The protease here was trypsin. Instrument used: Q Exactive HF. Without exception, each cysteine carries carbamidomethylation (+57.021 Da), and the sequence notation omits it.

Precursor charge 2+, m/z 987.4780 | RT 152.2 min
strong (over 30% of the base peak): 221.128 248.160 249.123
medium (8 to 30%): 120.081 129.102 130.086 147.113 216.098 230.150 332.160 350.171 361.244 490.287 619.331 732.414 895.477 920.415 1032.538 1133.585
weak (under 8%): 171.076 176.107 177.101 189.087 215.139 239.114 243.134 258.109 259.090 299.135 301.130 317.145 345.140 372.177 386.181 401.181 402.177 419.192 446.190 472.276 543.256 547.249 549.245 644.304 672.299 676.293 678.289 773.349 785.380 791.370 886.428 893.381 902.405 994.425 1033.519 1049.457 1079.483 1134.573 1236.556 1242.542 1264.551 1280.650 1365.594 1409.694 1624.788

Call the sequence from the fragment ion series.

Precursor: m/z 987.4780; charge: 2+; neutral mass: 1972.941 Da.

y series, read from the C-terminus, starting from water plus a proton (19.018):
y1 147.113: +128.095 = K
y2 248.160: +101.047 = T
y3 361.244: +113.084 = L/I
y4 490.287: +129.043 = E
y5 619.331: +129.044 = E
y6 732.414: +113.083 = L/I
y7 895.477: +163.063 = Y
y8 1032.538: +137.061 = H
y9 1133.585: +101.047 = T
y10 1280.650: +147.065 = F
y11 1409.694: +129.044 = E
y13 1624.788: +215.094 = a mass that would fit N + T, or Q + S
Spacing between the final y ion and MH+: 349.16 = a mass that would fit W + Y

b series, reading in from the N-terminus, initial value a proton (1.007):
b2 249.123: +248.116 = a mass that would fit F + T
b3 350.171: +101.048 = T
b? 1079.483: +729.312 = a gap, not read here
b? 1242.542: +163.059 = Y

From these steps alone: [248.116]T[215.094]EFTHYLEELTK. Each L may be isoleucine.

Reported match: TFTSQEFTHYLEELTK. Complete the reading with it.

248.116 = TF (calculated 248.116)
215.094 = SQ (calculated 215.091)
Its calculated mass is 1972.942 Da, and the precursor gives 1972.941.

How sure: very strong
Fragment annotation:
120.081  immonium F
129.102  y1-H2O
130.086  y1-NH3
147.113  y1
171.076  internal-TS-H2O
189.087  internal-TS
215.139  internal-LT
216.098  internal-SQ
221.128  a2
230.150  y2-H2O
239.114  internal-TH
243.134  internal-LE
248.160  y2
249.123  b2
258.109  internal-QE
259.090  internal-EE
299.135  internal-TSQ-H2O
301.130  internal-HY
317.145  internal-TSQ
332.160  b3-H2O
345.140  internal-SQE
350.171  b3
361.244  y3
372.177  internal-LEE
386.181  internal-FTH
402.177  internal-THY
419.192  b4-H2O
446.190  internal-TSQE
472.276  y4-H2O
490.287  y4
543.256  internal-HYLE
547.249  b5-H2O
549.245  internal-FTHY
619.331  y5
676.293  b6-H2O
732.414  y6
895.477  y7
1032.538  y8
1079.483  b9
1133.585  y9
1242.542  b10
1280.650  y10
1409.694  y11
1624.788  y13